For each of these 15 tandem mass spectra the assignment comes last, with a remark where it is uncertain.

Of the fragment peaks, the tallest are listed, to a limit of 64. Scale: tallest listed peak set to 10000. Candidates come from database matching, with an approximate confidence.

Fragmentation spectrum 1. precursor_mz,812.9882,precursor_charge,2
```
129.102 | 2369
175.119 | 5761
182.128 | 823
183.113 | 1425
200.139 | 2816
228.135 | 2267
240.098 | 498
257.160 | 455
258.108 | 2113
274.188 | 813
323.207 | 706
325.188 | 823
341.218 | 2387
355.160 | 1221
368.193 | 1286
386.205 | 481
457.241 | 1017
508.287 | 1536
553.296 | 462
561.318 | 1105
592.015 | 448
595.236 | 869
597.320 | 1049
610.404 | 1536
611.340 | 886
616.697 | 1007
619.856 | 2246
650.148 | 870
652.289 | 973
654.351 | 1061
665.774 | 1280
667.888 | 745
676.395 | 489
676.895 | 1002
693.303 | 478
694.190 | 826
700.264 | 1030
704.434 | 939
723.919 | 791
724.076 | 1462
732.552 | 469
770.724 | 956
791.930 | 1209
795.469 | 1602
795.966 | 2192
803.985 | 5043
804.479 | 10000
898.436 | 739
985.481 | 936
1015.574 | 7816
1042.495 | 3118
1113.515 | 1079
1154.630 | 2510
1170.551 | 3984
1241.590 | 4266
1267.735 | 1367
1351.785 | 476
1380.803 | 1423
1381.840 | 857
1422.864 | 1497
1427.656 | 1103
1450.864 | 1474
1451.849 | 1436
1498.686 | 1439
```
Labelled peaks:
175.119: y1 +R
274.188: y2 +V
1015.574: y8
508.287: y8^2
228.135: b2 +QV
341.218: b3 +L
610.404: b5 +IR
619.856: b10^2
1351.785: b11 +I
676.395: b11^2
1450.864: b12 +V
257.160: y2-17
1267.735: y10-17
1380.803: y11-17
323.207: b3-18
561.318: b9-18^2
611.340: b10-17^2
667.888: b11-17^2
200.139: a2
1422.864: a12
803.985: precursor-18^2
804.479: precursor-17^2
Rank 1: QVLIRPC[+57.0215]SK[+57.0215]VIVR
Chance of being right: 0.70

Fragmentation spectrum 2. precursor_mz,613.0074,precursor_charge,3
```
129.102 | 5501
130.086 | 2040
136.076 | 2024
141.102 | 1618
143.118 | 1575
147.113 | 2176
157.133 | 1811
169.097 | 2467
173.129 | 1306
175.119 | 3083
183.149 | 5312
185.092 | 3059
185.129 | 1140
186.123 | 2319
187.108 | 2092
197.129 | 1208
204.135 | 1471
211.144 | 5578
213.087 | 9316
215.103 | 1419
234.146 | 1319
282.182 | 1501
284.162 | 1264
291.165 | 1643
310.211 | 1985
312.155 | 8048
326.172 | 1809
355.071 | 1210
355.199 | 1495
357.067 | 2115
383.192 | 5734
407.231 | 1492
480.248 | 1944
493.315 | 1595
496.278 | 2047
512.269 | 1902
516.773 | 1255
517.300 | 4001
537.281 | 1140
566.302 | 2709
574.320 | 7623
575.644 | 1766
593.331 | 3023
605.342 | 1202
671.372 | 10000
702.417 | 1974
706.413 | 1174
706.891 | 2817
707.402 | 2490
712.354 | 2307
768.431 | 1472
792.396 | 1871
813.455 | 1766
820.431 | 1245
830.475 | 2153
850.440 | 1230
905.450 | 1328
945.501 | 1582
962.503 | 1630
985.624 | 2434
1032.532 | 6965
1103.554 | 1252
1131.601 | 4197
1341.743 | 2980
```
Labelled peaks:
147.113: y1 +K
234.146: y2 +S
517.300: y5 +PSV
702.417: y6 +K[+57.0215]
830.475: y7 +Q
945.501: y8 +D
1032.532: y9 +S
516.773: y9^2
1131.601: y10 +V
566.302: y10^2
1341.743: y12 +PI
671.372: y12^2
706.891: y13^2 +A
211.144: b2 +IP
326.172: b3 +D
496.278: b5 +VA
593.331: b6 +P
706.413: b7 +I
129.102: y1-18
130.086: y1-17
813.455: y7-17
407.231: b4-18
183.149: a2
141.102: int(AP-28)
169.097: int(AP)
185.092: int(PS)
187.108: int(VS)
213.087: int(PD)
215.103: int(DV)
282.182: int(API)
284.162: int(PSV)
310.211: int(PIV)
312.155: int(PDV)
383.192: int(PDVA)
480.248: int(PDVAP)
512.269: int(PIVSD)
Rank 1: IPDVAPIVSDQK[+57.0215]PSVSK
Chance of being right: 0.65

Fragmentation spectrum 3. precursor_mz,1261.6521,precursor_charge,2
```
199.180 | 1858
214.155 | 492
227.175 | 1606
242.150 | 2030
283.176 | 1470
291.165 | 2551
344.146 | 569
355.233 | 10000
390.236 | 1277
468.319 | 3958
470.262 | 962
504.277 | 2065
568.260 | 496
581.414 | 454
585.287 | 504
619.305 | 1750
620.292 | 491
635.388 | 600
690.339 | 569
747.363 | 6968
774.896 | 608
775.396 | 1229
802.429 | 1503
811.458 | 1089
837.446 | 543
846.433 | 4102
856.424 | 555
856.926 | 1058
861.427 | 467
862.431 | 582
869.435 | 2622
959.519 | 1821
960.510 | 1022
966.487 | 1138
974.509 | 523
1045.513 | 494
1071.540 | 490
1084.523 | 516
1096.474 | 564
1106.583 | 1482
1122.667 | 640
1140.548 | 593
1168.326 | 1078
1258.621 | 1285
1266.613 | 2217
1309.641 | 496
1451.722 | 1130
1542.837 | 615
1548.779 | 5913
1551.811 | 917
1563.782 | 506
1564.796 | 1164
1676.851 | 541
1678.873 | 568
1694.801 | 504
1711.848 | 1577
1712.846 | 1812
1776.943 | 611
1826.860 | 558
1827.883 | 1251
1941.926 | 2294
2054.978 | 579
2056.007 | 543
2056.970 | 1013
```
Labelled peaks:
291.165: y3 +GSK
390.236: y4 +V
504.277: y5 +N
619.305: y6 +D
690.339: y7 +A
747.363: y8 +G
846.433: y9 +V
959.519: y10 +I
1106.583: y11 +F
1266.613: y12 +C[+57.0215]
1451.722: y13 +K[+57.0215]
1548.779: y14 +P
774.896: y14^2
1711.848: y15 +Y
856.424: y15^2
1826.860: y16 +D
1941.926: y17 +D
2054.978: y18 +L
1084.523: y19^2 +L
227.175: b2 +II
355.233: b3 +Q
468.319: b4 +L
811.458: b7 +LDD
974.509: b8 +Y
1563.782: b12
1676.851: b13 +I
1694.801: y15-17
199.180: a2
214.155: int(IQ-28)
242.150: int(IQ)
283.176: int(PK[+57.0215])
344.146: int(LDD)
470.262: int(QLLD)
802.429: int(PK[+57.0215]C[+57.0215]FIV)
856.926: y15^2 13C
1712.846: y15 13C
Rank 1: IIQLLDDYPK[+57.0215]C[+57.0215]FIVGADNVGSK
Chance of being right: 0.90
Precursor error: +0.4 ppm | Bonds covered: 18 of 21 | Order taken from the database: G20-K22

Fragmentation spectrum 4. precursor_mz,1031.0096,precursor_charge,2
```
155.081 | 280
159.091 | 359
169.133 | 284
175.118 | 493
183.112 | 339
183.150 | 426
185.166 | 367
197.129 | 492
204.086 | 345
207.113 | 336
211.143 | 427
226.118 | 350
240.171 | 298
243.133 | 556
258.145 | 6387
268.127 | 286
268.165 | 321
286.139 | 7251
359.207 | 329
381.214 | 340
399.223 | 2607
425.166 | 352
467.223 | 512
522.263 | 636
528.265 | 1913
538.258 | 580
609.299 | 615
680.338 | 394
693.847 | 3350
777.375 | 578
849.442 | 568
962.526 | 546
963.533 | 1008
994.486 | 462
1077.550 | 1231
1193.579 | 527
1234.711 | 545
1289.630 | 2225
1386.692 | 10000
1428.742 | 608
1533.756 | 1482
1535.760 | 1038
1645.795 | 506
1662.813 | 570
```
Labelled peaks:
175.118: y1 +R
359.207: y3 +SP
522.263: y4 +Y
849.442: y7 +EVV
962.526: y8 +I
1077.550: y9 +D
1289.630: y11 +PD
1386.692: y12 +P
693.847: y12^2
1533.756: y13 +F
1662.813: y14 +E
286.139: b2 +[+57.0215]-DL
399.223: b3 +I
528.265: b4 +E
268.127: b2-18
381.214: b3-18
258.145: a2
243.133: int(IE)
425.166: int(PPDD)
Rank 1: [+57.0215]-DLIEFPPDDIEVVYSPR
Chance of being right: 0.55
Next best: D[+57.0215]LIEFPPDDIEVVYSPR, 0.15
The fragments leave the site open.

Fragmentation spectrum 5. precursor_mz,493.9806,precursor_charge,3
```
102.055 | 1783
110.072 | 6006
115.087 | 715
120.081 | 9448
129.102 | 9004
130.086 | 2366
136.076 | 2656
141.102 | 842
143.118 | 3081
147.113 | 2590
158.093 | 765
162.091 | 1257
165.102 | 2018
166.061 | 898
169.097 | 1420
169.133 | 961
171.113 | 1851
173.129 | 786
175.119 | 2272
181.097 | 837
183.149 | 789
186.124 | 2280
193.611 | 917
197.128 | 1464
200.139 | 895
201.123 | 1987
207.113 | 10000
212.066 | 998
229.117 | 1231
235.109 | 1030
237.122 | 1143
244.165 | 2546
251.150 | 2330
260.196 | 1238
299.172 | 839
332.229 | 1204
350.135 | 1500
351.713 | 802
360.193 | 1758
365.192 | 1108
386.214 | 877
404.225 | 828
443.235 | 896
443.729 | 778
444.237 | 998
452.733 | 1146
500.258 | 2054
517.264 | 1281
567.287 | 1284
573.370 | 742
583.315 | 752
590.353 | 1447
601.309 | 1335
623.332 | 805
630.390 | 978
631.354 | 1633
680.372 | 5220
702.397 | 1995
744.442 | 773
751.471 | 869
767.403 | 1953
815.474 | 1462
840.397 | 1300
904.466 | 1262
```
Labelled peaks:
147.113: y1 +K
332.229: y2 +K[+57.0215]
630.390: y5 +NAI
171.113: b2 +LG
751.471: b7
129.102: y1-18
130.086: y1-17
590.353: y10-17^2
143.118: a2
102.055: immonium E
Rank 1: LGLKPLEVNAIK[+57.0215]K
Chance of being right: 0.40

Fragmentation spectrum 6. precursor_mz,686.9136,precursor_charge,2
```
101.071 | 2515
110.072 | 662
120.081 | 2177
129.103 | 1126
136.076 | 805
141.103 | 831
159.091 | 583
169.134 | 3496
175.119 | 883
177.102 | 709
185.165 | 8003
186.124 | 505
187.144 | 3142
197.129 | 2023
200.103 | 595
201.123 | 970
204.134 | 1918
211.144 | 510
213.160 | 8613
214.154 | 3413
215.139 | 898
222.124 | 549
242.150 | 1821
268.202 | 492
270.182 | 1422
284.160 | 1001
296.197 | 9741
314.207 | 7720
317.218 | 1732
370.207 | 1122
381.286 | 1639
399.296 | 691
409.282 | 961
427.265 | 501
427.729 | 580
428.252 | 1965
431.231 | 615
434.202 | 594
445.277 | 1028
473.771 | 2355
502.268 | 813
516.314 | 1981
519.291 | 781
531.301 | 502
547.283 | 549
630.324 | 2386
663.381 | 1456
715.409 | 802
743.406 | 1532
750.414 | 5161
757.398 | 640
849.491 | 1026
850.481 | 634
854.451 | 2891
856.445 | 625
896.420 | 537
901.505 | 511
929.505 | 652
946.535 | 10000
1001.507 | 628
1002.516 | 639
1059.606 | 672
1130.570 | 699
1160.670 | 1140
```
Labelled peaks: none
Rank 1: unassigned

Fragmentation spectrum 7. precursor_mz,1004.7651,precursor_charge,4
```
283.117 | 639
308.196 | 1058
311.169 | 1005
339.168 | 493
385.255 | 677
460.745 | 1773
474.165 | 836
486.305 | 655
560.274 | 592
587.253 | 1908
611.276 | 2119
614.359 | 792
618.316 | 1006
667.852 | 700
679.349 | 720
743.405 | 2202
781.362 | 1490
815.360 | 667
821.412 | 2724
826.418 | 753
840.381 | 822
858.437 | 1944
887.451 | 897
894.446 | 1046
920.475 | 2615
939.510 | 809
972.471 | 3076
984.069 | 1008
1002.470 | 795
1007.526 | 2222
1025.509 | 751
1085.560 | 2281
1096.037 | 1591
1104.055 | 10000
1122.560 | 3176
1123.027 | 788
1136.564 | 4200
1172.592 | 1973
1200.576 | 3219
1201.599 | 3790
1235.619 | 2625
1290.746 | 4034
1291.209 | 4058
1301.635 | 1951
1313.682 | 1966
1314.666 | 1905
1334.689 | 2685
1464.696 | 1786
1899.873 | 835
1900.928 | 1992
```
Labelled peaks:
385.255: y3 +LPR
486.305: y4 +T
614.359: y5 +Q
743.405: y6 +E
858.437: y7 +D
972.471: y8 +N
1085.560: y9 +I
1200.576: y10 +D
1313.682: y11 +L
1104.055: y19^2
311.169: b3 +[+57.0215]-GPV
611.276: b6 +GNE
821.412: b8 +PL
920.475: b9 +V
1136.564: b11 +TD
1235.619: b12 +V
1334.689: b13 +V
308.196: int(PPL)
474.165: int(PSC[+57.0215]E)
Rank 1: [+57.0215]-GPVGNEPLVTDVVLQSFPPLPSC[+57.0215]EILDINDEQTLPR
Chance of being right: 0.25
Next best: GPVGNE[+57.0215]PLVTDVVLQSFPPLPSC[+57.0215]EILDINDEQTLPR, 0.05
The fragments leave the site open.

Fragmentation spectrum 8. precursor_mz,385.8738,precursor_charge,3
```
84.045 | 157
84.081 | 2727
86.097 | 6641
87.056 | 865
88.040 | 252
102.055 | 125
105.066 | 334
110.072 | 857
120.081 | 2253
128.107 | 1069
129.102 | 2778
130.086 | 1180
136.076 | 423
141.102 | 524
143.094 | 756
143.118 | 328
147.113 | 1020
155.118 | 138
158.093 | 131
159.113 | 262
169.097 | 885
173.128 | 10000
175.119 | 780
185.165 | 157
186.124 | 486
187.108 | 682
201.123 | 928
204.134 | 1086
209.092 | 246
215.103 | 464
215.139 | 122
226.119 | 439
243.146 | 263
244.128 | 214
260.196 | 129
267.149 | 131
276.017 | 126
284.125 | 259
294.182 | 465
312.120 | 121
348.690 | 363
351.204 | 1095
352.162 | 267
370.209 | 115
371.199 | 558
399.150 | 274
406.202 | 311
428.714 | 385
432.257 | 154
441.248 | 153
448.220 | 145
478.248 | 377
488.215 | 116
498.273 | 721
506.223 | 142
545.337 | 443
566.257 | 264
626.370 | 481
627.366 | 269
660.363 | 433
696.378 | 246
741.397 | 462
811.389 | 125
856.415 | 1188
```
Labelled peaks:
147.113: y1 +K
294.182: y2 +F
441.248: y3 +F
626.370: y4 +K[+57.0215]
741.397: y5 +D
371.199: y5^2
856.415: y6 +D
428.714: y6^2
478.248: y7^2 +V
201.123: b2 +SI
129.102: y1-18
130.086: y1-17
173.128: a2
187.108: int(VD-28)
215.103: int(VD)
448.220: int(DK[+57.0215]F)
84.081: immonium K-17
86.097: immonium L/I
88.040: immonium D
120.081: immonium F
Rank 1: SIVDDK[+57.0215]FFK
Chance of being right: 0.60
Next best: SIVDDKFFK[+57.0215], 0.05
The fragments leave the site open.

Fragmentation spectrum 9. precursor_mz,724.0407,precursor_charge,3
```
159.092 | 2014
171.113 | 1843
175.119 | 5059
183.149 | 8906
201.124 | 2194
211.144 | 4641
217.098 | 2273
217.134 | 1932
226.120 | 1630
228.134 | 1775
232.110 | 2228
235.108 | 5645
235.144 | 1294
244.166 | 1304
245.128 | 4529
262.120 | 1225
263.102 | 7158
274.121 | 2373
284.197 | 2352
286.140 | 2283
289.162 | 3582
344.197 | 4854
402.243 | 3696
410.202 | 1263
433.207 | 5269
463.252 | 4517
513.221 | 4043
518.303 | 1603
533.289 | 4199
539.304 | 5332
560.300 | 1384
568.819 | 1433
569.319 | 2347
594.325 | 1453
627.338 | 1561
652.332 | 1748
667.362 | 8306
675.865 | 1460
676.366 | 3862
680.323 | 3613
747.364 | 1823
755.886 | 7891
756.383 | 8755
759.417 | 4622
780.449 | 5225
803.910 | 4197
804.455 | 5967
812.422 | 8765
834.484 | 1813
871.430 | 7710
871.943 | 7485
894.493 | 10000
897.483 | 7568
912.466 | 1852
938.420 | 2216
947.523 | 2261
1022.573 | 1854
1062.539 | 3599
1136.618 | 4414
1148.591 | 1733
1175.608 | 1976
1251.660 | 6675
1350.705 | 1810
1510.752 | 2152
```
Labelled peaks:
175.119: y1 +R
289.162: y2 +N
402.243: y3 +I
539.304: y4 +H
667.362: y5 +Q
780.449: y6 +I
894.493: y7 +N
1022.573: y8 +K
1136.618: y9 +N
568.819: y9^2
1251.660: y10 +D
1350.705: y11 +V
675.865: y11^2
1510.752: y12 +C[+57.0215]
755.886: y12^2
812.422: y13^2 +I
897.483: y15^2 +GI
263.102: b2 +FD
433.207: b4 +LG
560.300: y9-17^2
747.364: y12-17^2
803.910: y13-17^2
235.108: a2
171.113: int(LG)
228.134: int(NI)
274.121: int(IC[+57.0215])
284.197: int(LGI)
286.140: int(DLG)
569.319: y9^2 13C
676.366: y11^2 13C
756.383: y12^2 13C
Rank 1: FDLGIIC[+57.0215]VDNKNIQHINR selected as M+1
Chance of being right: 0.90
Bonds covered: 16 of 17 | Protein's organism: Homo sapiens | Order taken from the database: F1-D2

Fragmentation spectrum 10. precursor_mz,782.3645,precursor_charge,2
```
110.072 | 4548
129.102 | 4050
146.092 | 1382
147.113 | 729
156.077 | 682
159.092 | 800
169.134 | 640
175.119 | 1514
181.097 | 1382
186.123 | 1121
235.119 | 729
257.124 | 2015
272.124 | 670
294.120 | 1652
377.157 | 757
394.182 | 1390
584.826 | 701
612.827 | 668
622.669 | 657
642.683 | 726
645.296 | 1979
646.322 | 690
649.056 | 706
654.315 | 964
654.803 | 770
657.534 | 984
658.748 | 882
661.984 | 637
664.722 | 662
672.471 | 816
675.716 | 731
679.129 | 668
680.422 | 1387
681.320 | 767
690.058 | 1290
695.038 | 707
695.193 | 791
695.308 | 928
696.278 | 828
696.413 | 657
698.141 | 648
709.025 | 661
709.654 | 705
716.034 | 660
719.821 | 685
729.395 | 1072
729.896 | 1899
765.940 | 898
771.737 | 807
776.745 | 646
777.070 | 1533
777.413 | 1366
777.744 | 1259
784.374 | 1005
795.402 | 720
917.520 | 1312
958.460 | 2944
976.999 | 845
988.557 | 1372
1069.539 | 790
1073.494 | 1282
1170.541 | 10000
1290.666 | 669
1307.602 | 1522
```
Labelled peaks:
175.119: y1 +R
795.402: y7
958.460: y8 +Y
1073.494: y9 +D
1170.541: y10 +P
1307.602: y11 +H
654.315: y11^2
257.124: b2 +[+57.0215]-AQ
394.182: b3 +H
695.308: b12^2
645.296: y11-18^2
377.157: b3-17
110.072: immonium H
Rank 1: [+57.0215]-AQHPDYSFGELSR
Chance of being right: 0.70

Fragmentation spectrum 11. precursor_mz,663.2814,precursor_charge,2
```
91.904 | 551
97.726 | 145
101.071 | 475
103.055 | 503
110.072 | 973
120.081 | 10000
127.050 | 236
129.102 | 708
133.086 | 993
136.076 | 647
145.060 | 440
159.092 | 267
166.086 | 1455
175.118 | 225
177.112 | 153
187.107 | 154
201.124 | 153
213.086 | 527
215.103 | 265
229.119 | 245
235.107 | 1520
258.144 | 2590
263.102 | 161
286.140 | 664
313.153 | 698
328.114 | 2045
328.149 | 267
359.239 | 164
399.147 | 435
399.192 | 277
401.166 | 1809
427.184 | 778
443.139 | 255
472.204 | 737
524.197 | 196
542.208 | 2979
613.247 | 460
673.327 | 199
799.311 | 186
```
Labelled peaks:
166.086: y1 +F
313.153: y2 +F
286.140: b2 +[+57.0215]-DL
401.166: b3 +D
472.204: b4 +A
799.311: b7 +PDD
145.060: a1
258.144: a2
187.107: int(DV-28)
201.124: int(LD-28)
213.086: int(PD)
215.103: int(DV)
229.119: int(LD)
235.107: int(DF-28)
263.102: int(DF)
328.114: int(PDD)
427.184: int(PDDV)
542.208: int(PDDVD)
120.081: immonium F
Rank 1: [+57.0215]-DLDAPDDVDFF
Chance of being right: 0.60
Next best: D[+57.0215]LDAPDDVDFF, 0.05; DLD[+57.0215]APDDVDFF, 0.05
The fragments leave the site open.

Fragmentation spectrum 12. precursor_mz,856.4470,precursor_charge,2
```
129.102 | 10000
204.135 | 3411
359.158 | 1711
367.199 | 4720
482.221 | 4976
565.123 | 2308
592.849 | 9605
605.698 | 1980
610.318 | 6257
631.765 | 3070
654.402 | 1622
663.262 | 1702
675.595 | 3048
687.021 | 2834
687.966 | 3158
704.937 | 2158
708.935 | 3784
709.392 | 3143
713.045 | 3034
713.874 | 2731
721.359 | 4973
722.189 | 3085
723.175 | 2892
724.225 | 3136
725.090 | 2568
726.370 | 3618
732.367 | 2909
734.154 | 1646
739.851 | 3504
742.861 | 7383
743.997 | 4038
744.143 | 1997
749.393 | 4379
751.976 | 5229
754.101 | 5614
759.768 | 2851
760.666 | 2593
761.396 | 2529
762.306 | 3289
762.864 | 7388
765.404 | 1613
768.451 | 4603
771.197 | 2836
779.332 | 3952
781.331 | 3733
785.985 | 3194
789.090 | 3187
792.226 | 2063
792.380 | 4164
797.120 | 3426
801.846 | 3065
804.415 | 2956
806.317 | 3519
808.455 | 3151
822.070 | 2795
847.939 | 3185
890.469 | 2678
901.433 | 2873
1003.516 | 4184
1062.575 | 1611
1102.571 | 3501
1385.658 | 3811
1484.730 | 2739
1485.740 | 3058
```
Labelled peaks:
204.135: y2 +GK
367.199: y3 +Y
482.221: y4 +D
610.318: y5 +K
709.392: y6 +V
808.455: y7 +V
1385.658: y12
1484.730: y13 +V
742.861: y13^2
1003.516: b9
1102.571: b10 +V
129.102: y1-18
847.939: precursor-17^2
1485.740: y13 13C
Rank 1: KVVGC[+71.0371]SC[+57.0215]VVVKDYGK
Chance of being right: 0.70

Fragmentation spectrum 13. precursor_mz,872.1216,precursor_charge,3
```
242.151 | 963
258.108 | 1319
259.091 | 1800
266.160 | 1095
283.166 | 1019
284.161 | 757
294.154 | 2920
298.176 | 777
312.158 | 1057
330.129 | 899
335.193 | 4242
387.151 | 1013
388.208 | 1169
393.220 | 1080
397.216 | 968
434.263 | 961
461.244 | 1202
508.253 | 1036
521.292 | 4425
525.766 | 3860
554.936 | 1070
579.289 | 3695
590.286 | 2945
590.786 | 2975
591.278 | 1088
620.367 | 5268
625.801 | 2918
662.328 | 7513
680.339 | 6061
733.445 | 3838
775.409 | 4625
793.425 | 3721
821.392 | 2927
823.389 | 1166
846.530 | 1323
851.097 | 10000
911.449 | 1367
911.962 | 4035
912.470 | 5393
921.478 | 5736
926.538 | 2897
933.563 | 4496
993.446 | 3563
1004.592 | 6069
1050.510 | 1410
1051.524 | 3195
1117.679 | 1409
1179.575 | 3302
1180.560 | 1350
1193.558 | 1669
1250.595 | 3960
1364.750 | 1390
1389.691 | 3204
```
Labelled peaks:
335.193: y3 +TSK
434.263: y4 +V
521.292: y5 +S
620.367: y6 +V
733.445: y7 +L
846.530: y8 +L
933.563: y9 +S
1004.592: y10 +A
1117.679: y11 +L
1364.750: y13 +C[+57.0215]S
911.449: y17^2
294.154: b2 +H[+57.0215]V
393.220: b3 +V
508.253: b4 +D
579.289: b5 +A
680.339: b6 +T
793.425: b7 +L
397.216: b7^2
921.478: b8 +Q
461.244: b8^2
1050.510: b9 +E
525.766: b9^2
1179.575: b10 +E
590.286: b10^2
1250.595: b11 +A
625.801: b11^2
662.328: b6-18
775.409: b7-18
388.208: b7-18^2
266.160: a2
242.151: int(LQ)
258.108: int(QE)
259.091: int(EE)
330.129: int(EEA)
387.151: int(QEE)
590.786: b10^2 13C
Rank 1: H[+57.0215]VVDATLQEEAC[+57.0215]SLASLLVSVTSK
Chance of being right: 0.45
Next best: [+57.0215]-HVVDATLQEEAC[+57.0215]SLASLLVSVTSK, 0.25
The fragments leave the site open.

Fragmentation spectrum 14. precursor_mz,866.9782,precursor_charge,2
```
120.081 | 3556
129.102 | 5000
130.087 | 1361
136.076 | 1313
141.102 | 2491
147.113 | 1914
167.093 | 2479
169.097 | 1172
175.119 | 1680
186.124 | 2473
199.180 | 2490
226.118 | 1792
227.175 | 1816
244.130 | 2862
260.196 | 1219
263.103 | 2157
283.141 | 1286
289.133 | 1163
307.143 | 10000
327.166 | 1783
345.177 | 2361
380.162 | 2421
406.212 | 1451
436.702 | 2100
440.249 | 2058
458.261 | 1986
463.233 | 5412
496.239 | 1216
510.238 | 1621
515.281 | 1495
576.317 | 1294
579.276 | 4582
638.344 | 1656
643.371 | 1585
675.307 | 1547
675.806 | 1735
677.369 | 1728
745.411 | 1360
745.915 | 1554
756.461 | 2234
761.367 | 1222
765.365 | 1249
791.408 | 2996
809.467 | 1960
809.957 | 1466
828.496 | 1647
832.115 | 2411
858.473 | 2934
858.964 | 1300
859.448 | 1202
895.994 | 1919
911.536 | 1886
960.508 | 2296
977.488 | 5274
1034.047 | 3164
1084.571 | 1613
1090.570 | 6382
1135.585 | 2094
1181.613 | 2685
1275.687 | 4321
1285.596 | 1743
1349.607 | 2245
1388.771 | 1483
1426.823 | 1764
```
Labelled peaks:
147.113: y1 +K
307.143: y2 +C[+57.0215]
406.212: y3 +V
463.233: y4 +G
576.317: y5 +L
677.369: y6 +T
791.408: y7 +N
977.488: y8 +W
1090.570: y9 +L
1275.687: y10 +K[+57.0215]
638.344: y10^2
1388.771: y11 +I
745.411: y12^2 +T
809.467: y13^2 +K
244.130: b2 +DK
345.177: b3 +T
458.261: b4 +I
643.371: b5 +K[+57.0215]
756.461: b6 +L
129.102: y1-18
130.087: y1-17
289.133: y2-18
226.118: b2-18
327.166: b3-18
440.249: b4-18
745.915: y12^2 13C
Rank 1: DKTIK[+57.0215]LWNTLGVC[+57.0215]K
Chance of being right: 0.90
Precursor error: +4.4 ppm | Bonds covered: 13 of 13 | Protein's organism: Homo sapiens | Order taken from the database: none

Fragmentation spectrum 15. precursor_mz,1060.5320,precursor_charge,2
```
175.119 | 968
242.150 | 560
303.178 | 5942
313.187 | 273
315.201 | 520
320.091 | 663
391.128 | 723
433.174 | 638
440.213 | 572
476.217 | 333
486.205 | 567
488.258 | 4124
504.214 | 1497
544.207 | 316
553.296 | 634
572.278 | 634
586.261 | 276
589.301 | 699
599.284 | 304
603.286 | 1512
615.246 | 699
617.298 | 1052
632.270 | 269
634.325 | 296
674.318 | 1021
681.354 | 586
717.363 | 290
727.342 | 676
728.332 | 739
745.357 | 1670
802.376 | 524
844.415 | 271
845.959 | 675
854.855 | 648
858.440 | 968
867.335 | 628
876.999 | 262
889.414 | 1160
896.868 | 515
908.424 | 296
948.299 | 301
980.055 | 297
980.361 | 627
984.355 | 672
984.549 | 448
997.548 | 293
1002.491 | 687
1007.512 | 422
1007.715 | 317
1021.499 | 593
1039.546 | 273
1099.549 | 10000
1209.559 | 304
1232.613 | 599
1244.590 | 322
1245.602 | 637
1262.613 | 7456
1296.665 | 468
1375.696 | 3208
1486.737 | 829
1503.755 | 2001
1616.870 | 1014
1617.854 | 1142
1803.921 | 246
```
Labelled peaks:
175.119: y1 +R
303.178: y2 +Q
603.286: y5 +NAN[+0.9840]
674.318: y6 +A
802.376: y7 +Q
889.414: y8 +S
1002.491: y9 +I
1099.549: y10 +P
1262.613: y11 +Y
1375.696: y12 +I
1503.755: y13 +Q
433.174: b4
504.214: b5 +A
617.298: b6 +L
745.357: b7 +Q
858.440: b8 +I
1021.499: b9 +Y
586.261: y5-17
1244.590: y11-18
1245.602: y11-17
1486.737: y13-17
440.213: b5-64
486.205: b5-18
553.296: b6-64
599.284: b6-18
681.354: b7-64
727.342: b7-18
728.332: b7-17
476.217: a5
589.301: a6
717.363: a7
242.150: int(LQ)
313.187: int(ALQ)
320.091: int(GM[+15.9949]D)
391.128: int(GM[+15.9949]DA)
Rank 1: IGM[+15.9949]DALQIYPISQANAN[+0.9840]QR
Chance of being right: 0.50
Next best: IGM[+15.9949]DALQIYPISQAN[+0.9840]ANQR, 0.45
The fragments leave the site open.
Protein's organism: Homo sapiens

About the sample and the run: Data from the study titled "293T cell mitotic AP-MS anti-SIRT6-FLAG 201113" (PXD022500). Species sampled: Homo sapiens. Sample conditions: strain: HEK293T; material: cells; treatment: paclitaxel (mitotic arrest); time: mitosis; medium: DMEM with 10% fetal bovine serum; extract: anti-FLAG immunoprecipitation, in-gel digest. For digestion, trypsin was used. Instrument and fragmentation method: Q Exactive HF, HCD.